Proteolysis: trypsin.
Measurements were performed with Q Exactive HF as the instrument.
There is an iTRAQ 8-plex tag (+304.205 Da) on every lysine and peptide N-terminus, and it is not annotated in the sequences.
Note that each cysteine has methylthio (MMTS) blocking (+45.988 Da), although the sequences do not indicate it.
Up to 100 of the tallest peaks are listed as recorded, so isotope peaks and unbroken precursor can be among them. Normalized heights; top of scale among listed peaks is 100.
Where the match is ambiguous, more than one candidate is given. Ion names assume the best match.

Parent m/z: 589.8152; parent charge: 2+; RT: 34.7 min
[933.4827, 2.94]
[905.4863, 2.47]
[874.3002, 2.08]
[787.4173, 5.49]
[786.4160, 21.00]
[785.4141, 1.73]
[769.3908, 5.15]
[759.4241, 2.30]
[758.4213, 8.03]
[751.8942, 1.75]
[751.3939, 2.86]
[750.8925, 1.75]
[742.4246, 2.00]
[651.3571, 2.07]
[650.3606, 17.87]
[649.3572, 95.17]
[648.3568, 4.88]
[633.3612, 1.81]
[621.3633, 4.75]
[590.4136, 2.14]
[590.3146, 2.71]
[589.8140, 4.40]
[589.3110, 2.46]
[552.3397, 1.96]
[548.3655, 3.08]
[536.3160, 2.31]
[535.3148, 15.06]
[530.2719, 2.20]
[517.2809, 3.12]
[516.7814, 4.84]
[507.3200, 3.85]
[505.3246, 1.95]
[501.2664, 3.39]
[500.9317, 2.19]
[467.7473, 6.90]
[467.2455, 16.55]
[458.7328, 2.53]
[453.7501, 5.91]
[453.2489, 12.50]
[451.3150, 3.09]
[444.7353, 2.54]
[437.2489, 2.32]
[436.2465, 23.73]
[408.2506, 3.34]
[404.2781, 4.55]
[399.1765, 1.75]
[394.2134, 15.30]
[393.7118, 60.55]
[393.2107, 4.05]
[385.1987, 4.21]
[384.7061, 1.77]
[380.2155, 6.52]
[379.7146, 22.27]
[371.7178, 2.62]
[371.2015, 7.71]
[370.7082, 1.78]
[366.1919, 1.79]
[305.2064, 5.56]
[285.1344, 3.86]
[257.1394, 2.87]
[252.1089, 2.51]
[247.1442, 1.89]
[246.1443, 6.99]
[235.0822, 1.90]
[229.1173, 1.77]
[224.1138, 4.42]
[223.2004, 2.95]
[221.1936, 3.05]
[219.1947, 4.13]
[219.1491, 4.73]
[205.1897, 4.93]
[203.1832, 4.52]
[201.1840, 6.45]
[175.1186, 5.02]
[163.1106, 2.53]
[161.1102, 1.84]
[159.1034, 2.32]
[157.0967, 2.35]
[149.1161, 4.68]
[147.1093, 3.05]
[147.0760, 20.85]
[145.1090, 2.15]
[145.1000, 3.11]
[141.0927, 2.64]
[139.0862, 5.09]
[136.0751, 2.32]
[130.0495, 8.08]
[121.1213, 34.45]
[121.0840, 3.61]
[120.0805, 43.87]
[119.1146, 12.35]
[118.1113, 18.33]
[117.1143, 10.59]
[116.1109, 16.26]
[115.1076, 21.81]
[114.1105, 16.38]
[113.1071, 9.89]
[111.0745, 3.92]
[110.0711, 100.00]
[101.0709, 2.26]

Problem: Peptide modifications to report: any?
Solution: No, nothing to report.

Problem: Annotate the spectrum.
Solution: 101.07 is immonium Q | 110.07 is immonium H | 111.07 is immonium H 13C | 113.11 is reporter | 114.11 is reporter | 115.11 is reporter | 116.11 is reporter | 117.11 is reporter | 118.11 is reporter | 119.11 is reporter | 121.12 is reporter | 130.05 is y1-NH3 | 147.08 is y1 | 219.15 is internal FV-CO | 224.11 is internal NH-CO | 229.12 is y2-NH3 | 246.14 is y2 | 247.14 is internal FV | 252.11 is internal NH | 257.14 is internal HF-CO | 285.13 is internal HF | 384.71 is b4-H2O^2 | 385.20 is b4-NH3^2 | 393.21 is y3 | 393.71 is b4^2 | 394.21 is b4^2 13C | 399.18 is internal NHF | 408.25 is a1 | 436.25 is b1 | 437.25 is b1 13C | 458.73 is b5-NH3^2 | 467.25 is b5^2 | 467.75 is b5^2 13C | 507.32 is a2 | 516.78 is b6^2 | 517.28 is b6^2 13C | 530.27 is y4 | 535.31 is b2 | 536.32 is b2 13C | 589.81 is prec^2 | 590.31 is prec^2 13C | 621.36 is a3 | 649.36 is b3 | 650.36 is b3 13C | 758.42 is a4 | 759.42 is a4 13C | 769.39 is b4-NH3 | 786.42 is b4 | 787.42 is b4 13C | 905.49 is a5 | 933.48 is b5

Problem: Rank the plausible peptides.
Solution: MVNHFVQ
Confidence: 98%

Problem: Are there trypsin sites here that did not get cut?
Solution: Missed sites: 0.

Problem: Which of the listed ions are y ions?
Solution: y1, y2, y3 and y4.